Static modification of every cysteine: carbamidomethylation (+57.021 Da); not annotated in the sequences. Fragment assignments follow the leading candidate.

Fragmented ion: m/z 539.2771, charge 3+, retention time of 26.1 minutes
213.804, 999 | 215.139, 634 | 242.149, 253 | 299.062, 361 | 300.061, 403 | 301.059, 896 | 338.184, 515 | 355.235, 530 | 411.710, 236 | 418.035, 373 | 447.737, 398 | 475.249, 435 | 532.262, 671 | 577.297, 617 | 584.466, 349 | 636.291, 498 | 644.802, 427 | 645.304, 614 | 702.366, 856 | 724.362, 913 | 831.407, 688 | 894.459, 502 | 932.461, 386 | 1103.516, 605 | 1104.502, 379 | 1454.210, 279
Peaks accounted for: {"338.184": "y2 +YR", "475.249": "y3 +H", "532.262": "y4 +G", "702.366": "y5 +K[Acetyl]", "831.407": "y6 +E", "932.461": "y7 +T", "1103.516": "y9 +GN", "644.802": "y11^2 +GQ", "215.139": "b2 +IT", "636.291": "y11-17^2", "645.304": "y11^2 iso1"}
Peptide: ITIGQGNTEK[Acetyl]GHYR
Reliability: 99%
Competing matches: none in contention
Modified residues: acetylation on K10
Elemental formula: C69H110N22O23
Precursor mass error: -1.2 ppm
Matched intensity: 46%
Bonds covered: 9 of 13
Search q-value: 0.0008
Source protein: Monofunctional C1-tetrahydrofolate synthase, mitochondrial (MTHFD1L, Q6UB35)
Species: Homo sapiens

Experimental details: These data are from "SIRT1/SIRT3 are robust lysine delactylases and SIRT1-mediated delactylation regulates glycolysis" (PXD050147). The specimen is from Homo sapiens. Sample details: strain: HepG2; material: cells; health: hepatoblastoma; genotype: wild type; extract: lysine acetylation peptide enrichment (pan anti-Kac). The protease here was trypsin. Spectra were recorded on Q Exactive HF using HCD fragmentation.